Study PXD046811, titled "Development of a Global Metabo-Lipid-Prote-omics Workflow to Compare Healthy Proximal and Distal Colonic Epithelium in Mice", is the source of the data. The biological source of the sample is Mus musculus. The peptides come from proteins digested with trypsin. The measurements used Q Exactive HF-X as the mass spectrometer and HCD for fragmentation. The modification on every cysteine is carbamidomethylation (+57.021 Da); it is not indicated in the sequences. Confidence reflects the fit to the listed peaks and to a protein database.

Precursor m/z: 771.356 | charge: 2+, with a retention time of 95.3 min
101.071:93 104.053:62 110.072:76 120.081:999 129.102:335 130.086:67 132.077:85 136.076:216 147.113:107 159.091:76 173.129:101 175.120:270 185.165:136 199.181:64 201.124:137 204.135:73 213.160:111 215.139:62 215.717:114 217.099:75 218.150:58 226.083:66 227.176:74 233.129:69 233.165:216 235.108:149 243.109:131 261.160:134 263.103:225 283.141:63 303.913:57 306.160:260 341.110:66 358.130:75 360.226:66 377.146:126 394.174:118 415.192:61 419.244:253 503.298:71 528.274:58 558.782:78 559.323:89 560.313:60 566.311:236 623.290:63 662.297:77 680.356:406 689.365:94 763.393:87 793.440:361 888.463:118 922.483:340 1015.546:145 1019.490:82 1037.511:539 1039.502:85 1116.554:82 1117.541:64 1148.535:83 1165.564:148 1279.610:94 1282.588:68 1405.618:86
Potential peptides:
* FDNQDELNFLMR (prob. 0.99)
Elemental formula: C67H100N18O22S | Calculated mass: 1540.6980 Da | Cleavages seen: 10 of 11 | Observed mass: 1540.697 Da | Residues whose order the peaks leave open: F1-D2
Assigned peaks:
101.071 93 Q immonium
104.053 62 M immonium
110.072 76 ?
120.081 999 F immonium
129.102 335 ?
130.086 67 ?
132.077 85 ?
136.076 216 ?
147.113 107 ?
159.091 76 ?
173.129 101 ?
175.120 270 y1
185.165 136 ?
199.181 64 ?
201.124 137 ?
204.135 73 ?
213.160 111 ?
215.139 62 ?
215.717 114 ?
217.099 75 ?
218.150 58 ?
226.083 66 ?
227.176 74 ?
233.129 69 ?
233.165 216 internal FL-CO
235.108 149 a2
243.109 131 internal NQ
261.160 134 internal FL
263.103 225 b2
283.141 63 ?
303.913 57 ?
306.160 260 y2
341.110 66 ?
358.130 75 ?
360.226 66 ?
377.146 126 b3
394.174 118 ?
415.192 61 ?
419.244 253 y3
503.298 71 ?
528.274 58 ?
558.782 78 ?
559.323 89 ?
560.313 60 ?
566.311 236 y4
623.290 63 ?
662.297 77 ?
680.356 406 y5
689.365 94 ?
763.393 87 ?
793.440 361 y6
888.463 118 ?
922.483 340 y7
1015.546 145 ?
1019.490 82 y8-H2O
1037.511 539 y8
1039.502 85 ?
1116.554 82 ?
1117.541 64 ?
1148.535 83 y9-NH3
1165.564 148 y9
1279.610 94 y10
1282.588 68 ?
1405.618 86 ?